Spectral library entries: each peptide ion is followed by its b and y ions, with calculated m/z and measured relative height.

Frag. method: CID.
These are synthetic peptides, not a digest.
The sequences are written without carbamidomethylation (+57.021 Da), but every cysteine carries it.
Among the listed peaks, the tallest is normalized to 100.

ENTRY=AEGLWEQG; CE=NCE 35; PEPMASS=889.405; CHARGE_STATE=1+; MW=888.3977
m/e	Relative intensity	ion
258.108	2	b3
333.140	4	y3
371.193	6	b4
519.220	26	y4
557.272	51	b5
632.304	4	y5
686.314	77	b6
689.325	18	y6
814.373	100	b7
818.368	2	y7

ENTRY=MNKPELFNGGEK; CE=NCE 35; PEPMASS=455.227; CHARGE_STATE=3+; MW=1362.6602
m/e	Relative intensity	ion
147.113	2	y1
246.091	4	b2
252.624	2	y5²⁺
276.155	3	y2
300.644	2	b5²⁺
326.158	15	y6²⁺
333.177	3	y3
357.186	15	b6²⁺
374.186	3	b3
382.701	6	y7²⁺
390.198	14	y4
430.720	11	b7²⁺
447.222	28	y8²⁺
471.238	1	b4
487.742	7	b8²⁺
495.748	6	y9²⁺
504.241	24	y5
516.253	3	b9²⁺
544.763	8	b10²⁺
559.796	20	y10²⁺
600.281	8	b5
609.285	9	b11²⁺
616.817	100	y11²⁺
651.310	17	y6
713.365	6	b6
764.394	4	y7
990.489	8	y9

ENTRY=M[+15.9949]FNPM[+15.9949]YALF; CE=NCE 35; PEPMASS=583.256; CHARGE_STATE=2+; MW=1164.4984
m/e	Relative intensity	ion
166.086	11	y1
279.170	31	y2
295.111	11	b2
350.207	34	y3
409.154	14	b3
506.207	14	b4
513.271	17	y4
653.242	17	b5
660.306	3	y5
757.359	26	y6
816.305	20	b6
871.402	6	y7
887.343	77	b7
1000.427	100	b8

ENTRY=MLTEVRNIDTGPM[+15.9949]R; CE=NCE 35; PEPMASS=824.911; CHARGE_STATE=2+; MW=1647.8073
m/e	Relative intensity	ion
577.276	48	y5
587.300	7	b10²⁺
692.303	2	y6
702.849	2	y12²⁺
730.392	3	b6
737.855	1	b13²⁺
759.391	3	y13²⁺
805.387	1	y7
919.430	3	y8
957.519	2	b8
1072.546	100	b9
1173.593	2	b10
1174.600	1	y10
1230.615	2	b11

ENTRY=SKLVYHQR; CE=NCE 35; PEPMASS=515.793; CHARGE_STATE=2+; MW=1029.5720
m/e	Relative intensity	ion
175.119	26	y1
216.134	26	b2
302.154	3	y4²⁺
303.178	15	y2
329.218	23	b3
351.688	3	y5²⁺
408.230	23	y6²⁺
428.287	31	b4
440.236	31	y3
472.277	15	y7²⁺
591.350	11	b5
603.300	98	y4
702.368	89	y5
728.409	18	b6
815.452	100	y6
856.468	51	b7

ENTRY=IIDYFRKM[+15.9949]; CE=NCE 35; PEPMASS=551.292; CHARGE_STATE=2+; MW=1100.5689
m/e	Relative intensity	ion
166.053	6	y1
227.175	15	b2
294.148	6	y2
299.163	1	y4²⁺
342.202	19	b3
380.694	23	y5²⁺
404.721	4	b6²⁺
438.208	72	y6²⁺
450.249	11	y3
468.769	13	b7²⁺
494.750	56	y7²⁺
505.266	5	b4
597.318	25	y4
652.334	2	b5
760.381	33	y5
808.435	6	b6
875.408	100	y6
936.530	15	b7
988.492	4	y7

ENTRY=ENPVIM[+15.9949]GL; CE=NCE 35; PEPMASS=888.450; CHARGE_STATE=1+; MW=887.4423
m/e	Relative intensity	ion
336.159	5	y3
440.214	7	b4
449.243	17	y4
553.298	23	b5
645.364	100	y6
700.333	32	b6
757.355	40	b7

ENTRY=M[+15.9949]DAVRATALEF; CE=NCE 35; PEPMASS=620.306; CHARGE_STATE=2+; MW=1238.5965
m/e	Relative intensity	ion
263.070	3	b2
295.129	7	y2
334.107	4	b3
408.213	7	y3
416.703	6	b8²⁺
433.175	4	b4
473.245	23	b9²⁺
479.250	5	y4
537.766	100	b10²⁺
580.298	2	y5
589.276	4	b5
651.335	1	y6
660.313	4	b6
761.361	12	b7
807.436	8	y7
832.398	22	b8
906.504	4	y8
945.482	49	b9
977.541	2	y9
1074.525	10	b10

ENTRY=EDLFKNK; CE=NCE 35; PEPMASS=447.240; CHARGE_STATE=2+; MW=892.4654
m/e	Relative intensity	ion
147.113	10	y1
245.077	19	b2
261.156	24	y2
268.663	4	y4²⁺
317.166	1	b5²⁺
325.205	59	y5²⁺
358.161	8	b3
374.187	24	b6²⁺
382.719	61	y6²⁺
389.251	37	y3
505.229	4	b4
536.319	49	y4
633.324	3	b5
649.403	36	y5
747.367	50	b6
764.430	100	y6

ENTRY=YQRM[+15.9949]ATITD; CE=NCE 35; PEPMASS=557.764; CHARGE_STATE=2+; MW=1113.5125
m/e	Relative intensity	ion
235.092	39	y2
292.129	6	b2
348.177	6	y3
384.179	3	b6²⁺
412.203	2	y7²⁺
440.721	13	b7²⁺
448.230	4	b3
449.224	4	y4
476.232	3	y8²⁺
491.245	63	b8²⁺
520.261	2	y5
595.266	4	b4
666.303	13	b5
667.297	6	y6
767.350	28	b6
823.398	15	y7
880.435	100	b7
951.456	1	y8
981.482	1	b8

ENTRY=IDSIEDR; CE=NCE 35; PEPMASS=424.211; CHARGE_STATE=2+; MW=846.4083
m/e	Relative intensity	ion
175.119	5	y1
229.118	47	b2
290.146	10	y2
310.156	2	y5²⁺
316.150	7	b3
419.188	18	y3
532.273	12	y4
558.277	2	b5
619.305	100	y5
734.332	18	y6

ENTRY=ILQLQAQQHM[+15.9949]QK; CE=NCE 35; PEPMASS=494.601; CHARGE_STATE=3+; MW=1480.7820
m/e	Relative intensity	ion
227.175	9	b2
355.234	4	b3
443.714	3	y7²⁺
468.318	1	b4
507.743	4	y8²⁺
564.285	27	y9²⁺
596.377	2	b5
628.314	100	y10²⁺
684.856	17	y11²⁺